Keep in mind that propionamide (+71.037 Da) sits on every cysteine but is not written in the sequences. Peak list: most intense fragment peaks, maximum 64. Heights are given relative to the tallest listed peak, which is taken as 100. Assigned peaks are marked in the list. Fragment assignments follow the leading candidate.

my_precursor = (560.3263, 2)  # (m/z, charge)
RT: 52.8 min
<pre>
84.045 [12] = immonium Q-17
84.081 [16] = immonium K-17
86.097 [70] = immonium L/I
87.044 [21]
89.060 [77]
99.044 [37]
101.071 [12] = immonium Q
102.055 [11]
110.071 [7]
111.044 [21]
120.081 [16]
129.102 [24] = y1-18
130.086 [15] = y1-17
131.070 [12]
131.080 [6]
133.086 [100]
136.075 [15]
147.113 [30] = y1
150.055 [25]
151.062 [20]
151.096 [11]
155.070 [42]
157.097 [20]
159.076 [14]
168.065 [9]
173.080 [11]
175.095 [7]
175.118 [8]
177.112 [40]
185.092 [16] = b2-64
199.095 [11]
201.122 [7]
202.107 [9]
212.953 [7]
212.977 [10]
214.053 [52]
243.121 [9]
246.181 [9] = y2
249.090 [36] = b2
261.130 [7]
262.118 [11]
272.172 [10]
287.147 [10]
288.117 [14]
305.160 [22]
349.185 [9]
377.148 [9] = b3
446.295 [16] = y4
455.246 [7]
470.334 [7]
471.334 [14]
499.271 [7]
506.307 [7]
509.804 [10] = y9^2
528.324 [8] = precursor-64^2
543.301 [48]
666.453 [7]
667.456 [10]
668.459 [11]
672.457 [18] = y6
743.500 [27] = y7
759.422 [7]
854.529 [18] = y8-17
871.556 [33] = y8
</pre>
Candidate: TM[+15.9949]QALLSLVK (99%)
Chemical formula: C49H90N12O15S; Theoretical neutral mass: 1118.6369 Da; Precursor mass error: +1.0 ppm; Share of listed intensity explained: 31%; Bond coverage: 7 of 9; Source protein: Hypoxanthine phosphoribosyltransferase (LOC510369, G3N0T0); Residues the ladder does not order: S7-L8

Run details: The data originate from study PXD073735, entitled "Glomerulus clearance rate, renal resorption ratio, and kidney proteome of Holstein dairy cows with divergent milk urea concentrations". Organism: Bos taurus. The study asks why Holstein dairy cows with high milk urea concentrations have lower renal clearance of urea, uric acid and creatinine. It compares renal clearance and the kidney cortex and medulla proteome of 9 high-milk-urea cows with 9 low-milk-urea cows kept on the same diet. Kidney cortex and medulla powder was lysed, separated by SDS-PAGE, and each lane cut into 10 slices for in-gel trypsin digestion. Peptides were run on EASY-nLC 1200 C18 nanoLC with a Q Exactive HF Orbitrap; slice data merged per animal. Sample conditions: strain: German Holstein; material: kidney cortex and medulla; medium: total mixed ration, 15% crude protein. Digested with trypsin. Instrument | Q Exactive HF.